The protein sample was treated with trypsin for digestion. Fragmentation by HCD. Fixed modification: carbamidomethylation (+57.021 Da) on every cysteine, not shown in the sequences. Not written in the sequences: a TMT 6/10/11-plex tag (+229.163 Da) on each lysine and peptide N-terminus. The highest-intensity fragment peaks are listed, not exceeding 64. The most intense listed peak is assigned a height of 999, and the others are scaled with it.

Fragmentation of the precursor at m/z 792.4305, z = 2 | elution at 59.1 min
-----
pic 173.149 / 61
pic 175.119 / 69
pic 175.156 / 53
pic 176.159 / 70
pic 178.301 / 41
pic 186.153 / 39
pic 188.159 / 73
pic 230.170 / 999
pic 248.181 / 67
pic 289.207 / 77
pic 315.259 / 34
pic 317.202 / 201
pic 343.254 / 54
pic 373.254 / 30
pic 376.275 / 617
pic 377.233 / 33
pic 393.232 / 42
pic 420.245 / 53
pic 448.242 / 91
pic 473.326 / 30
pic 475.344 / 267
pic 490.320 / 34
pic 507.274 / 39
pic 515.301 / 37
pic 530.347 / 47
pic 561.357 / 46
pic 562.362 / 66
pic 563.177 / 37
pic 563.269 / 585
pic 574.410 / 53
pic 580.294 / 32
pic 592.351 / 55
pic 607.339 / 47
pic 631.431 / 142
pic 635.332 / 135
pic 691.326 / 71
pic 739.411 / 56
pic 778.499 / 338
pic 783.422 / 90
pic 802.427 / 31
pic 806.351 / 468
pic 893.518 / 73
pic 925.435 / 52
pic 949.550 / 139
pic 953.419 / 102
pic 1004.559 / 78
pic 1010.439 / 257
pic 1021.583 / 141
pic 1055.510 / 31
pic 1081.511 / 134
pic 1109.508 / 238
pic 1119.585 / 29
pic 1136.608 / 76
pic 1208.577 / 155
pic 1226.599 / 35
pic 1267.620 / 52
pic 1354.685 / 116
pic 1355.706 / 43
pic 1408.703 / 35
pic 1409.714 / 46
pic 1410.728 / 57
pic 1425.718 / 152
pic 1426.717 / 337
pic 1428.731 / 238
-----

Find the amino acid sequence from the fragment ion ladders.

From precursor m/z 792.4305 and charge 2+, the neutral mass comes to 1582.846 Da.

y-ion series, C-terminus onward, starting at 19.018 (water plus a proton):
y1 376.275: +357.257 = K(+229.16)
y2 475.344: +99.069 = V
y3 574.410: +99.066 = V
y4 631.431: +57.021 = G
y5 778.499: +147.068 = F
y6 893.518: +115.019 = D
y7 1021.583: +128.065 = Q
y8 1136.608: +115.025 = D
Mass difference, last y ion to MH+: 447.25 = a gap that may be A + M(+15.99), or M + S, after taking off the terminal +229.16 (this step gives no order)

b ions read from the N-terminal end; the starting point is a proton (1.007):
b1 317.202: +316.195 = S with the terminal +229.16
b2 448.242: +131.040 = M
b3 563.269: +115.027 = D
b4 691.326: +128.057 = Q
b5 806.351: +115.025 = D
b6 953.419: +147.068 = F
b7 1010.439: +57.020 = G
b8 1109.508: +99.069 = V
b9 1208.577: +99.069 = V
Whole peptide (MH+, less water) minus the last b ion: 357.27 = K(+229.16)

Record: peptide SMDQDFGVVK, matched; mass 1582.843 Da, calculated.

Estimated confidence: 99%
What each peak is: 230.170 whole tag, 376.275 y(1), 563.269 b(3), 806.351 b(5), 778.499 y(5), 475.344 y(2), 1010.439 b(7), 1109.508 b(8), 317.202 b(1), 1208.577 b(9), 631.431 y(4), 1021.583 y(7), 1081.511 a(8), 953.419 b(6), 448.242 b(2), 783.422 prec-18^2+, 1004.559 y(7)-17, 289.207 a(1), 1136.608 y(8), 893.518 y(6), 691.326 b(4), 574.410 y(3), 420.245 a(2), 1119.585 y(8)-17